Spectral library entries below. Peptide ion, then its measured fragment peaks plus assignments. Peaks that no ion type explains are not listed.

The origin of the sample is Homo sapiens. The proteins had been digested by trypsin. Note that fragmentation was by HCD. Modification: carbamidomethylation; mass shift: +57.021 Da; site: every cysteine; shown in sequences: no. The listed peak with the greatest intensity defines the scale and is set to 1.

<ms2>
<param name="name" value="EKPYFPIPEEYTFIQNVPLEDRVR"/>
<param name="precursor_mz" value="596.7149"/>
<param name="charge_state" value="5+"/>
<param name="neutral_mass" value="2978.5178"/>
<MZ>120.081 136.076 549.309 613.338 227.102 442.753 102.055 939.989 702.694 743.414 665.326 875.458 669.882 1004.513 604.822 356.146 175.119 199.107 702.359 647.317 867.484 381.694 884.486 215.139 1084.539 101.072 243.134 697.349</MZ>
<h>1.00 0.48 0.38 0.35 0.32 0.32 0.25 0.25 0.23 0.23 0.21 0.20 0.20 0.19 0.17 0.17 0.15 0.15 0.14 0.14 0.13 0.12 0.12 0.11 0.11 0.11 0.10 0.10</h>
<ann>"imm F" "imm Y" "y9(2+)" "y10(2+)" "internal-PE" "y7(2+)" "a1" "y15(2+)" "y17(3+) iso1" "y12(2+)" "b5" "b7" "y11(2+)" "y16(2+)" "y10-NH3(2+)" "internal-PEE" "y1" "internal-PE-CO" "y17(3+)" "b5-H2O" "y7-NH3" "b6(2+)" "y7" "internal-LE-CO" "b9-NH3" "imm Q" "internal-LE" "b11(2+)"</ann>
</ms2>
Certainty: secure, 99%

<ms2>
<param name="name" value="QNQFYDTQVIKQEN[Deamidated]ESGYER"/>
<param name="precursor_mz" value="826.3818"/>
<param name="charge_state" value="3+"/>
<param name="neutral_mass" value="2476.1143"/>
<MZ>820.377 980.452 354.141 1053.985 898.919 855.347 620.775 740.321 1112.447 136.076 841.407 243.109 984.387 101.071 226.082 501.210 611.277 1240.543 1109.499 677.317 1118.014 371.165 175.119 102.055 1353.632 225.098 1106.490 258.108 484.184 1219.569 120.081 726.853 1008.425 1007.418 444.208 971.441</MZ>
<h>1.00 0.82 0.76 0.52 0.49 0.49 0.47 0.44 0.43 0.37 0.33 0.32 0.31 0.31 0.29 0.27 0.26 0.25 0.24 0.18 0.17 0.16 0.16 0.15 0.14 0.14 0.14 0.13 0.12 0.12 0.12 0.11 0.11 0.10 0.10 0.10</h>
<ann>"parent-H2O(3+)" "y16(2+)" "b3-NH3" "y17(2+)" "y15(2+)" "y7" "y10(2+)" "y6" "y9" "imm Y" "y14(2+)" "b2" "y8" "a1" "b2-NH3" "b4-NH3" "y5" "y10" "y18-NH3(2+)" "y11(2+)" "y18(2+)" "b3" "y1" "imm E" "y11" "b2-H2O" "b9-H2O" "internal-QE" "y8-NH3(2+)" "b10-H2O" "imm F" "y12(2+)" "b8-H2O iso1" "b8-H2O" "internal-DTQV" "y16-H2O(2+)"</ann>
</ms2>
Certainty: secure, 99%

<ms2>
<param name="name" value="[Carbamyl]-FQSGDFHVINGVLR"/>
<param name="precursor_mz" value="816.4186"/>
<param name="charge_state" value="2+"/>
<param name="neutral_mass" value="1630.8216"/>
<MZ>671.418 120.081 770.485 907.548 175.118 1313.691 558.335 1054.626 191.080 1226.661 163.086 319.139 712.873 454.276 657.355 444.292 288.200 1296.673 285.133 527.809 862.356 712.371 1169.654 209.138 158.090 271.175 944.388 302.112 388.146 237.133 613.830</MZ>
<h>1.00 0.96 0.77 0.68 0.57 0.44 0.37 0.26 0.25 0.21 0.21 0.20 0.20 0.18 0.18 0.15 0.14 0.08 0.08 0.07 0.07 0.07 0.06 0.06 0.05 0.05 0.05 0.05 0.04 0.04 0.04</h>
<ann>"y6" "imm F" "y7" "y8" "y1" "y12" "y5" "y9" "b1" "y11" "a1" "b2" "y13-NH3(2+)" "y8(2+)" "y12(2+)" "y4" "y2" "y12-NH3" "internal-FH" "y9(2+)" "b7" "y13-H2O(2+)" "y10" "internal-HV-CO" "y1-NH3" "y2-NH3" "b8-NH3" "b2-NH3" "internal-QSGD" "internal-HV" "y11(2+)"</ann>
</ms2>
Certainty: secure, 99%

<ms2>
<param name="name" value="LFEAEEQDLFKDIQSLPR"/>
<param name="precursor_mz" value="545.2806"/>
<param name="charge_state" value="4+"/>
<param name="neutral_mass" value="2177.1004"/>
<MZ>472.286 233.164 828.455 272.171 261.159 666.366 552.312 478.778 600.343 385.254 175.119 201.123 390.201 713.434 956.552 583.322 277.117 461.239 255.144 608.851 721.887 348.155 201.086 590.278 1103.624 276.170 173.091 173.128 229.118 244.092 391.199 183.076</MZ>
<h>1.00 0.76 0.68 0.59 0.49 0.43 0.42 0.36 0.34 0.32 0.28 0.28 0.23 0.23 0.22 0.19 0.19 0.17 0.17 0.16 0.16 0.16 0.14 0.14 0.13 0.13 0.12 0.12 0.11 0.11 0.11 0.10</h>
<ann>"y4" "a2" "y7" "y2" "b2" "y11(2+)" "y9(2+)" "y8(2+)" "y5" "y3" "y1" "internal-SL" "b3" "y6" "y8" "y5-NH3" "internal-FE" "b4" "y2-NH3" "y10(2+)" "y12-NH3(2+)" "internal-FEA" "internal-EA" "b5" "y9" "internal-FK" "internal-EA-CO" "internal-SL-CO" "internal-DL" "internal-QD" "internal-FKD" "internal-EA-H2O"</ann>
</ms2>
Certainty: secure, 99%